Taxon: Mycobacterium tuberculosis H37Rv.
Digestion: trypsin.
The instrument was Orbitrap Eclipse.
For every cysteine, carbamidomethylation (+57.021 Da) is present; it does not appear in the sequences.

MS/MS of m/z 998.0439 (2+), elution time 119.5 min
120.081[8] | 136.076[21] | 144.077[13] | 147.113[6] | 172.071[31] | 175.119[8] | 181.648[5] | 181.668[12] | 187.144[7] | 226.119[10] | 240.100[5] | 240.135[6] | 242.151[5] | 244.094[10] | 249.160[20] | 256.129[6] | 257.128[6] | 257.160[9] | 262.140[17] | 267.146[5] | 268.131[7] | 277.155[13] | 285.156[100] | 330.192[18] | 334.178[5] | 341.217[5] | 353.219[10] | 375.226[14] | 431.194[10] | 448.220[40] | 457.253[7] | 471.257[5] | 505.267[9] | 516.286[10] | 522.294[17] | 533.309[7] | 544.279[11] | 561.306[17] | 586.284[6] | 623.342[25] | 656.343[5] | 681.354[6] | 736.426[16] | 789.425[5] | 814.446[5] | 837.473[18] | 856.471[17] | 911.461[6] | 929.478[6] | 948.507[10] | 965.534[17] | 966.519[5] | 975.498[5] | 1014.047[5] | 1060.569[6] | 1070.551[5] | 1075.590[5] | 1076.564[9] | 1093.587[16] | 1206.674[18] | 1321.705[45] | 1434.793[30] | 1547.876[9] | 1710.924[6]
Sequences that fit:
- NGIYIIDLQQTLTFIDK	confident, 99%
Modified residues: none
Monoisotopic mass: 1994.0724 Da
Precursor mass error: +0.4 ppm
Intensity explained: 76%
Backbone bonds with an ion: 15 of 16
Source protein: Small ribosomal subunit protein uS2 (rpsB, P9WH39)
Protein positions: 36-52
Species: Mycobacterium tuberculosis
Measured neutral mass: 1994.073 Da
Explained peaks:
120.081[8] imm(F) | 136.076[21] imm(Y) | 144.077[13] a2 | 147.113[6] y1 | 172.071[31] b2 | 175.119[8] unknown | 181.648[5] unknown | 181.668[12] unknown | 187.144[7] unknown | 226.119[10] unknown | 240.100[5] unknown | 240.135[6] unknown | 242.151[5] internal LQ | 244.094[10] unknown | 249.160[20] internal IY-CO | 256.129[6] unknown | 257.128[6] unknown | 257.160[9] a3 | 262.140[17] y2 | 267.146[5] b3-H2O | 268.131[7] b3-NH3 | 277.155[13] internal IY | 285.156[100] b3 | 330.192[18] unknown | 334.178[5] internal GIY | 341.217[5] unknown | 353.219[10] unknown | 375.226[14] y3 | 431.194[10] b4-NH3 | 448.220[40] b4 | 457.253[7] unknown | 471.257[5] internal LQQT | 505.267[9] y4-NH3 | 516.286[10] unknown | 522.294[17] y4 | 533.309[7] a5 | 544.279[11] b5-NH3 | 561.306[17] b5 | 586.284[6] unknown | 623.342[25] y5 | 656.343[5] unknown | 681.354[6] unknown | 736.426[16] y6 | 789.425[5] b7 | 814.446[5] unknown | 837.473[18] y7 | 856.471[17] unknown | 911.461[6] unknown | 929.478[6] unknown | 948.507[10] y8-NH3 | 965.534[17] y8 | 966.519[5] unknown | 975.498[5] unknown | 1014.047[5] unknown | 1060.569[6] unknown | 1070.551[5] unknown | 1075.590[5] y9-H2O | 1076.564[9] y9-NH3 | 1093.587[16] y9 | 1206.674[18] y10 | 1321.705[45] y11 | 1434.793[30] y12 | 1547.876[9] y13 | 1710.924[6] y14